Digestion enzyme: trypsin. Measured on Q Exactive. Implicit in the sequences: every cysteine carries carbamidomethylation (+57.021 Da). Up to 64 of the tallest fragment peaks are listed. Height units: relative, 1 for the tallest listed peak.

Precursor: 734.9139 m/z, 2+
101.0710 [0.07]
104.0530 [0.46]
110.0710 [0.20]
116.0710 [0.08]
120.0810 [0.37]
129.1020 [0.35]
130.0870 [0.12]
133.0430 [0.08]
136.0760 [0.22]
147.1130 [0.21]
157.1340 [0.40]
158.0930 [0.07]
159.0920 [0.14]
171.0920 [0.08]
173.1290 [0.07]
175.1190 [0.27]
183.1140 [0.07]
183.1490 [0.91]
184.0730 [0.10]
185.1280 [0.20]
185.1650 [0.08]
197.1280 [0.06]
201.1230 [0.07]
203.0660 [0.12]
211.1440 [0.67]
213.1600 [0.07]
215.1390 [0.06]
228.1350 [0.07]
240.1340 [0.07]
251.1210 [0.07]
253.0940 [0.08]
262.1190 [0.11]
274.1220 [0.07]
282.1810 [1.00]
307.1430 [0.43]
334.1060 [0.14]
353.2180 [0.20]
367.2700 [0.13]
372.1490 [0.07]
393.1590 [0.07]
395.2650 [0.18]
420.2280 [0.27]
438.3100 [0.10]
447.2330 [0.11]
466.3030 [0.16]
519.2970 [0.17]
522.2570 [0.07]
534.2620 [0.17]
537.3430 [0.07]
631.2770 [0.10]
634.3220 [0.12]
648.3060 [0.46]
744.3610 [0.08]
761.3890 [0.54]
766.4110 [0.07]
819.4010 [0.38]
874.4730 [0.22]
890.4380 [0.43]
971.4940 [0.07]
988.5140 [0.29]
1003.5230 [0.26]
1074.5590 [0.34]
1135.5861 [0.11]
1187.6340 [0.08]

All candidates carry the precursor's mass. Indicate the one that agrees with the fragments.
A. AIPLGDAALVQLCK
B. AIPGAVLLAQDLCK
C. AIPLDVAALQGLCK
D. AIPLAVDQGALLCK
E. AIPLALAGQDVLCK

AIPLALAGQDVLCK (E). Ion types: b and y; matched: 8 for A, 6 for B, 8 for C, 10 for D and 14 for E.

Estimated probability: 99%
Matched peaks:
  101.0710 Imm-Q
  129.1020 y1-H2O
  130.0870 y1-NH3
  133.0430 Imm-C(cam)
  147.1130 y1
  157.1340 a2
  185.1280 b2
  282.1810 b3
  307.1430 y2
  367.2700 a4
  372.1490 int(AGQD)
  395.2650 b4
  420.2280 y3
  438.3100 a5
  466.3030 b5
  519.2970 y4
  634.3220 y5
  819.4010 y7
  890.4380 y8
  1003.5230 y9
  1074.5590 y10
  1187.6340 y11